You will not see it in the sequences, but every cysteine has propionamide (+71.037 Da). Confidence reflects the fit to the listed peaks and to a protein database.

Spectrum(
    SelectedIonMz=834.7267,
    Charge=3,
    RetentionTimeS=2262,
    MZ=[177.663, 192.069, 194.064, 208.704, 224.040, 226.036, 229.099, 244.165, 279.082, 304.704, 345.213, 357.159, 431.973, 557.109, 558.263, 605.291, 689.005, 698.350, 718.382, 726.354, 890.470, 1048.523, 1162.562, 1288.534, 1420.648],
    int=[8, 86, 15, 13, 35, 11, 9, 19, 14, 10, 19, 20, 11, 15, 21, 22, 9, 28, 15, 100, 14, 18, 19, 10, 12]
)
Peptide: GRDAGTPAPMQEENGTTAIMETPK, 0.90
Modified residues: none
Elemental formula: C102H168N30O39S2
Calculated mass: 2501.1526 Da
Mass error: +2.2 ppm
Share of listed intensity explained: 52%
Bond coverage: 10 of 23
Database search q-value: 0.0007
From protein: Proliferation marker protein Ki-67 (Mki67, E9PVX6)
Location: 1863-1886
Protein's organism: Mus musculus
Measured neutral mass: 2501.158 Da
Residues whose order the peaks leave open: G1-T6, P7-A8, P9-Q11, G15-T16, T17-A18, M20-E21, P23-K24
Fragment annotation: b8 (726.35), y5 (605.29), b6 (558.26), int PMQ (357.16), y11 (1162.56), y2 (244.17), y3 (345.21), y10 (1048.52), y6 (718.38), y8 (890.47), y13 (1420.65), int PM (229.10)

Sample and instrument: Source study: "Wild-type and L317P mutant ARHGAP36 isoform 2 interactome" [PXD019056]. The biological source of the sample is Mus musculus. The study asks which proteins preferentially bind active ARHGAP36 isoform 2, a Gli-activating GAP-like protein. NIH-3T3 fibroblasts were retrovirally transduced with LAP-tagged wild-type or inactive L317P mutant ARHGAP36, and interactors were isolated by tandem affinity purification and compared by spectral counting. Experimental condition: strain: NIH-3T3; material: fibroblast cells; treatment: retroviral transduction of ARHGAP36-LAP; time: 24 hours after transduction; medium: DMEM with 10% calf serum; extract: LAP tandem affinity purification (anti-GFP and S-protein beads), on-bead digest. Digestion of the proteins employed trypsin.